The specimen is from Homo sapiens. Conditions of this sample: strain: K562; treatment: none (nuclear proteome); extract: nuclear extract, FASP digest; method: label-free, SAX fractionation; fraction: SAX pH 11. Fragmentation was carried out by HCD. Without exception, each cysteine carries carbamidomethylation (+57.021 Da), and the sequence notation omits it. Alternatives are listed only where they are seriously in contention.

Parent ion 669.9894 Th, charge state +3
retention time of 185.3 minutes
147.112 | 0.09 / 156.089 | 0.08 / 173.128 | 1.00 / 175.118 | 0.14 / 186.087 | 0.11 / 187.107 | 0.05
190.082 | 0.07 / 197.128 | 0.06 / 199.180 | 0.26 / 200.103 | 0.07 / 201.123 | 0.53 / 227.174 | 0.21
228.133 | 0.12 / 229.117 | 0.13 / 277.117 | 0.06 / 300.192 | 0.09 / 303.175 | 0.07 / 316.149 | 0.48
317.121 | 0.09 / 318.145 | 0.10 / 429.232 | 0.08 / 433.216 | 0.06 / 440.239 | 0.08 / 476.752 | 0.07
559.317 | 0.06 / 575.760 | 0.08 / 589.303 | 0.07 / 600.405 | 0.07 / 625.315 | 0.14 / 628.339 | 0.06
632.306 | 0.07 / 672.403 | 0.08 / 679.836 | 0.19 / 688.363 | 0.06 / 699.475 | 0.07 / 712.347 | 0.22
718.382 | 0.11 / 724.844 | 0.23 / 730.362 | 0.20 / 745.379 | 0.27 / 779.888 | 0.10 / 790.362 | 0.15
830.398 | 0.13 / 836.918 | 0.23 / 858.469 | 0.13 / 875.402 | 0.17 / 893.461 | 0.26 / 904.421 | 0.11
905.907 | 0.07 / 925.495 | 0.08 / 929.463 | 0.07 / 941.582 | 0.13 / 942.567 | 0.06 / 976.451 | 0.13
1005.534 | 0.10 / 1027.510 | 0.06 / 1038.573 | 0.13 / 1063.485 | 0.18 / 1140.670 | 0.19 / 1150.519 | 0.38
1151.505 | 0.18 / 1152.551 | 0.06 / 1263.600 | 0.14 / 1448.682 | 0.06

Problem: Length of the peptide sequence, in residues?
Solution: Residue count: 18.

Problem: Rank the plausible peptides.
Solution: SIDLMGQLSSTYSGQHQR - 0.99

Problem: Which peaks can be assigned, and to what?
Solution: [(173.128, "a2+"), (175.118, "y1+"), (186.087, "int. GQ"), (201.123, "b2+"), (229.117, "int. ID"), (303.175, "y2+"), (316.149, "b3+"), (429.232, "b4+"), (440.239, "y3+"), (575.760, "y10++"), (625.315, "y5+"), (632.306, "y11++"), (712.347, "y6+"), (724.844, "y13++"), (790.362, "y14++"), (875.402, "y7+"), (904.421, "y16++"), (976.451, "y8+"), (1063.485, "y9+"), (1150.519, "y10+"), (1263.600, "y11+"), (1448.682, "y13+")]

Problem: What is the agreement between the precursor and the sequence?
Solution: With a calculated m/z of 669.9899, the error comes to -0.8 ppm.

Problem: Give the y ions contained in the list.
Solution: y1, y2, y3, y5, y6, y7, y8, y9, y10, y11, y13, y14 and y16.